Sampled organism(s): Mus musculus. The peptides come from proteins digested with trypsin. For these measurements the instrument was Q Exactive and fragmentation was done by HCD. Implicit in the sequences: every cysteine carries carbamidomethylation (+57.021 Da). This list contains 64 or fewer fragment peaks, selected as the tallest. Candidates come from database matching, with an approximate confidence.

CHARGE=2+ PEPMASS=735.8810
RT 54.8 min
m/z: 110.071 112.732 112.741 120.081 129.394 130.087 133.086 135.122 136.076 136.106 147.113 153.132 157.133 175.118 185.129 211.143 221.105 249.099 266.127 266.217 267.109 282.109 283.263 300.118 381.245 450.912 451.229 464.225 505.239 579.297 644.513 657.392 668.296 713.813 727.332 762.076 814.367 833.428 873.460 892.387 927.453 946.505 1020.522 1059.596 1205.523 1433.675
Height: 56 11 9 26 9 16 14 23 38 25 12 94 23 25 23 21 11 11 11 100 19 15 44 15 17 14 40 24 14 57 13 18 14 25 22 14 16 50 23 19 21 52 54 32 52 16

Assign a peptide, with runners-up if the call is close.
ALEHFTDLYDIK(+6.02)
Chance of being right: 0.99

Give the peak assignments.
y2 = 266.217, y1 = 153.132, y9++ = 579.297, imm H = 110.071, y8 = 1020.522, b4 = 451.229, imm Y = 136.076, imm F = 120.081, y1-NH3 = 136.106, b8++ = 464.225, b2 = 185.129, y7 = 873.460, y1-H2O = 135.122, a2 = 157.133, b8 = 927.453, internal EH = 267.109, y5 = 657.392, y3 = 381.245, b7 = 814.367, internal EH-H2O = 249.099

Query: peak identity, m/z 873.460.
The signal at m/z 873.460 is annotated y7: the last 7 residues (TDLYDIK), charge 1+.

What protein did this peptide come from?
Clathrin heavy chain 1 (Cltc, Q68FD5), residues 626 to 637; number of other genes with the same peptide: 1.

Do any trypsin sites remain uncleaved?
Zero missed sites.